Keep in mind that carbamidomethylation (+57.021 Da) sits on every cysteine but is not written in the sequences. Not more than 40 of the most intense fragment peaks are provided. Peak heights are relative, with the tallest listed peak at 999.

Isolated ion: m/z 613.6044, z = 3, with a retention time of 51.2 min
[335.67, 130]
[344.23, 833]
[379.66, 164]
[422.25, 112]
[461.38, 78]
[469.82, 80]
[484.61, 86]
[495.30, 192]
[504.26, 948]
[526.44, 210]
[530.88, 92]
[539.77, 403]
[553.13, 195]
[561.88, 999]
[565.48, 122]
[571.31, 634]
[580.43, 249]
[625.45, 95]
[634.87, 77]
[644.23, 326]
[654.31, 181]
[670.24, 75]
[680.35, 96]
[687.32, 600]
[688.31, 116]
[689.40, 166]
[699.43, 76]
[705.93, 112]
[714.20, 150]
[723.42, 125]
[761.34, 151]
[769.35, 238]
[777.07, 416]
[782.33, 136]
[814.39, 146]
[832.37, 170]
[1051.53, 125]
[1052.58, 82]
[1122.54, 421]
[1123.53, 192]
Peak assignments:
ion	m/z
y3 +CSR	422.25
y4 +M	553.13
y5 +T	654.31
y6 +Q	782.33
y8(2+) +PQ	504.26
y9(2+) +A	539.77
y12(2+) +TVV	689.40
y13(2+) +C	769.35
b6	761.34
b7 +A	832.37
y8-H2O(2+)	495.30
y9-H2O(2+)	530.88
y10-H2O(2+)	580.43
y12-H2O(2+)	680.35
b7-H2O	814.39
b11-H2O(2+)	634.87
b5-H2O or b11(2+)	644.23
Peptide candidates: {"[Formyl]-CICTVVAPQQTMCSR": 0.80}

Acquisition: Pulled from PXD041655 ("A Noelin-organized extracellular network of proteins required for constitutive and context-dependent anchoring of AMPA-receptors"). The study covers Mus musculus and Rattus norvegicus. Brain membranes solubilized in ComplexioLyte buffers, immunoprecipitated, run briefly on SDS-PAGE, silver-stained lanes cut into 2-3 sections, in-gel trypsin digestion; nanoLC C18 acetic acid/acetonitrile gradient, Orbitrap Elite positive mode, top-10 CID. Conditions of this sample: method: Orbitrap Elite, nanoLC-MS/MS, CID top-10, positive; genotype: wild type; treatment: affinity purification with anti-His-tag antibody. Digest: trypsin. These are CID spectra. The fragment scans are low resolution (about ±0.5 m/z).